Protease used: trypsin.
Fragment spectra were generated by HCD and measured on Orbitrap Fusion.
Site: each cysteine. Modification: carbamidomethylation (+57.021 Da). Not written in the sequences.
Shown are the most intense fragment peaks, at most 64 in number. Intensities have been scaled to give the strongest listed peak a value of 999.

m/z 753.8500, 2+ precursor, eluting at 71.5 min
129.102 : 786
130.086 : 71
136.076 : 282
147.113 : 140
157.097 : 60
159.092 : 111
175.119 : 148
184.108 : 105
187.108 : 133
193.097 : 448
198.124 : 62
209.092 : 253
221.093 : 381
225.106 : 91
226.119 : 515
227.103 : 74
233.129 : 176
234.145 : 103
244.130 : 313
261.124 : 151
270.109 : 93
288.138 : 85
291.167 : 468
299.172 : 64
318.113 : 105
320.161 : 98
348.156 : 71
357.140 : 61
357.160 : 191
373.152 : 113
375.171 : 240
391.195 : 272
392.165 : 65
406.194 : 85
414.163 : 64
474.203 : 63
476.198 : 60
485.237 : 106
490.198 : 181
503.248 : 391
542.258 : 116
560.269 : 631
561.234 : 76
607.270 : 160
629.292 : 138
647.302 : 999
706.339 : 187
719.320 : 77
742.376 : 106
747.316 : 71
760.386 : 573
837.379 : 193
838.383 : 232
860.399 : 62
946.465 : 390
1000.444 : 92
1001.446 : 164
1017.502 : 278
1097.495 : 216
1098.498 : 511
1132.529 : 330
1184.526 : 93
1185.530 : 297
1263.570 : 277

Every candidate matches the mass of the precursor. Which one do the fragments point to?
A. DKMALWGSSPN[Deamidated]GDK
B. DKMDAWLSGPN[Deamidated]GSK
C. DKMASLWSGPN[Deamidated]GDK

Choice B, DKMDAWLSGPN[Deamidated]GSK. How many b and y ions does each candidate match? 5 for A, 18 for B and 5 for C.

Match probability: 99%
Peak labels: 129.102 is y1-H2O; 130.086 is y1-NH3; 147.113 is y1; 159.092 is imm(W); 226.119 is b2-H2O; 227.103 is b2-NH3; 234.145 is y2; 244.130 is b2; 270.109 is int(GPN[Deamidated]); 291.167 is y3; 318.113 is int(MDA); 357.140 is int(SGPN[Deamidated]); 357.160 is b3-H2O; 373.152 is int(DAW); 375.171 is b3; 406.194 is y4; 485.237 is y5-H2O; 490.198 is b4; 503.248 is y5; 542.258 is y6-H2O; 560.269 is y6; 561.234 is b5; 629.292 is y7-H2O; 647.302 is y7; 719.320 is a6; 742.376 is y8-H2O; 747.316 is b6; 760.386 is y8; 860.399 is b7; 946.465 is y9; 1017.502 is y10; 1132.529 is y11; 1263.570 is y12